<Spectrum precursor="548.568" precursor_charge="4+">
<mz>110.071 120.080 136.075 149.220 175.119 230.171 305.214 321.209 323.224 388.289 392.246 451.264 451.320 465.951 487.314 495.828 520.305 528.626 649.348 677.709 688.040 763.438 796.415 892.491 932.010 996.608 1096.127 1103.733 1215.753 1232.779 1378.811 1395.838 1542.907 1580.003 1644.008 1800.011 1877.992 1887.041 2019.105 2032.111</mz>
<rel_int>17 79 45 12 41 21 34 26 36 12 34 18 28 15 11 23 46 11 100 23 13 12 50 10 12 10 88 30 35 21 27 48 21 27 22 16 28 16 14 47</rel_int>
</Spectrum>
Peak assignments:
  175.119 y1 +R
  495.828 y5++
  1103.733 y6 +L
  1232.779 y7 +E
  1395.838 y8 +Y
  465.951 y8+++
  1542.907 y9 +F
  1800.011 y11 +QE
  392.246 b1 +(tmtpro)-S
  520.305 b2 +Q
  649.348 b3 +E
  796.415 b4 +F
  487.314 y5-NH3++
  1215.753 y7-NH3
  1378.811 y8-NH3
  763.438 y9-NH3++
  1096.127 p++
  120.080 imm. F
  136.075 imm. Y
  305.214 intact tag
Putative peptide: (tmtpro)-SQEFYELLNK(tmtpro)RR
Assignment confidence: almost certain, 99%
Not ruled out: -
Modified residues: a TMTpro tag on the N-terminus and a TMTpro tag on K10 | Chemical formula: C86[13C]14H161N23[15N]4O27 | Theoretical neutral mass: 2190.2406 Da | Bond coverage: 8 of 11 | Protein match: Iodotyrosine deiodinase 1 (Iyd, Q9DCX8) | Protein's organism: Mus musculus | Measured neutral mass: 2190.243 Da

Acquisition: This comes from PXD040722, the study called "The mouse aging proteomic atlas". In terms of species, the sample is from Mus musculus. Conditions of this sample: strain: C57BL/6J; genotype: wild type; mixed in run: ages 6, 15, 24 and 30 months. The protease here was trypsin. Data acquired on Orbitrap Fusion Lumos.